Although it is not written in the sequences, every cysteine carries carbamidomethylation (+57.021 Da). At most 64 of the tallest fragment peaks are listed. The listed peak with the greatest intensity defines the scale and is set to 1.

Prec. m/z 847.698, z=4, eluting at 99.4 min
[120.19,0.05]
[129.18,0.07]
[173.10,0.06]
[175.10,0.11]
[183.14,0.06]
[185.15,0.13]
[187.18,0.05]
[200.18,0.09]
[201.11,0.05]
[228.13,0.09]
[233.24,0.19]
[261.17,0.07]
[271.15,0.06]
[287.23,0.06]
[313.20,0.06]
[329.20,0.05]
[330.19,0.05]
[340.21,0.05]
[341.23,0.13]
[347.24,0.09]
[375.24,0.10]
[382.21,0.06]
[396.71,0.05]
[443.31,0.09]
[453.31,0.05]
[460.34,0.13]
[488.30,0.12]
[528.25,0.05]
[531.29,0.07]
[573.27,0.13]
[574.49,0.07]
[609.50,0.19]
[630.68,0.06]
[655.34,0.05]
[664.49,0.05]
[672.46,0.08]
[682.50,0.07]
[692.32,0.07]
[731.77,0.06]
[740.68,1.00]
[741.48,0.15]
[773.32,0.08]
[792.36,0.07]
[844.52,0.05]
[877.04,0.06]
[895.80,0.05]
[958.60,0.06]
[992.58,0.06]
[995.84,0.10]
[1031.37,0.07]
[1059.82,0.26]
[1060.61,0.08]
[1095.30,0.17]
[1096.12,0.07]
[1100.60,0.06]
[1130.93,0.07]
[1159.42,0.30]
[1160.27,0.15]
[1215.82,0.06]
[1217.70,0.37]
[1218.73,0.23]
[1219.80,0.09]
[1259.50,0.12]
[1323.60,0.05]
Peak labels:
1217.70  y10
1159.42  y22^2
1059.82  y19^2
1218.73  y10 13C
609.50  y10^2
233.24  a2
1095.30  y20^2
460.34  a5
1259.50  y24^2
488.30  b5
175.10  y1
995.84  y17^2
375.24  b4
347.24  a4
672.46  b7
773.32  y22^3
792.36  y6
261.17  b2
958.60  b10
992.58  y8
1215.82  y23^2
453.31  y7^2
396.71  y6^2
120.19  Imm-F
655.34  y5
Match: LFGGLIAAQSLGAAGATVDDDKVPQSLHAYFVR (confidence 99%)
PTMs: none
Monoisotopic mass: 3386.7623 Da
Cleavages seen: 16 of 32
Taxon: Mycolicibacterium smegmatis

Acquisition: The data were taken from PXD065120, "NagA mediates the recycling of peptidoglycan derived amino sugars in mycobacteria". Sample: Mycolicibacterium smegmatis. For digestion, trypsin was used. The spectra were recorded on Orbitrap Fusion. Fragment m/z values are accurate only to about 0.5.